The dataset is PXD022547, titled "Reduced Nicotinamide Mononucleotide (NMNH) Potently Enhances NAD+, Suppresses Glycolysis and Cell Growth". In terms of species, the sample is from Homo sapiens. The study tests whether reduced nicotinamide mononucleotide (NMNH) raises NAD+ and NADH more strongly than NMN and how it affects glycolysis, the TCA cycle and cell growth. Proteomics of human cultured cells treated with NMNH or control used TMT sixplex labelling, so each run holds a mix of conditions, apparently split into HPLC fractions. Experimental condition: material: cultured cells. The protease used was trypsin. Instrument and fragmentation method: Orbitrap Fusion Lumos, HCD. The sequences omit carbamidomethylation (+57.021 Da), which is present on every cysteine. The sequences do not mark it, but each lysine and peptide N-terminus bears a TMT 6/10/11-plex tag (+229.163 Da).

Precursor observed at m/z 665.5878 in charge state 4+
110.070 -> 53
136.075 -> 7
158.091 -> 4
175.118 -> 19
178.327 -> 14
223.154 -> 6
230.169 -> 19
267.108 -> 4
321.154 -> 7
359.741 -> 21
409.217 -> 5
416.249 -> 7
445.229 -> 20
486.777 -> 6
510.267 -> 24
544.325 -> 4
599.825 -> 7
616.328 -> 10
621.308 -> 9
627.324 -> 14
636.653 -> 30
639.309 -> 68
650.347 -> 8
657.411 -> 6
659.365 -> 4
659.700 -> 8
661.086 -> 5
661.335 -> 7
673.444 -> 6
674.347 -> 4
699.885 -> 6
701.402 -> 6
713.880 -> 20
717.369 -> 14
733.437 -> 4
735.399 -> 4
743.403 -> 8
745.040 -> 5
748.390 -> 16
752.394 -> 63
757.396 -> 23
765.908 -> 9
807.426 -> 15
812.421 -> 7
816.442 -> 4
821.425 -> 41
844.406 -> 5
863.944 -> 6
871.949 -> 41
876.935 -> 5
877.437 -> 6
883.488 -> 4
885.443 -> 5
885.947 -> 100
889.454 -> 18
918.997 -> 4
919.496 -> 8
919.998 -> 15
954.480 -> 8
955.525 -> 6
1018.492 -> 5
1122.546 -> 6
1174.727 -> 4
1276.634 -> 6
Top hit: WAETVRPEEVSQEHIETAYR (high)
Calculated monoisotopic mass: 2658.3241 Da; Intensity explained: 71%; Bond coverage: 14 of 19; Taxon: Homo sapiens; Precursor neutral mass: 2658.322 Da; Order taken from the database: A2-E3, T4-V5, P7-E8, E9-V10, A18-Y19
Assigned peaks: 110.07 is imm. H, 136.08 is imm. Y, 158.09 is y1-17, 175.12 is y1, 230.17 is intact tag, 267.11 is int EH, 321.15 is y2-17, 409.22 is y3, 416.25 is b1, 445.23 is y7^2, 486.78 is b6^2, 510.27 is y4, 599.83 is b8^2, 616.33 is b3, 636.65 is b14^3, 639.31 is y5, 661.09 is parent-18^4, 661.34 is parent-17^4, 674.35 is b15^3, 713.88 is b10^2, 748.39 is b11-18^2, 752.39 is y6, 757.40 is b11^2, 812.42 is b12-18^2, 816.44 is b5, 821.43 is b12^2, 844.41 is y14^2, 876.94 is b13-18^2, 877.44 is b13-17^2, 885.95 is b13^2, 889.45 is y7, 954.48 is b14^2, 955.53 is b6-17, 1018.49 is y8, 1122.55 is y19^2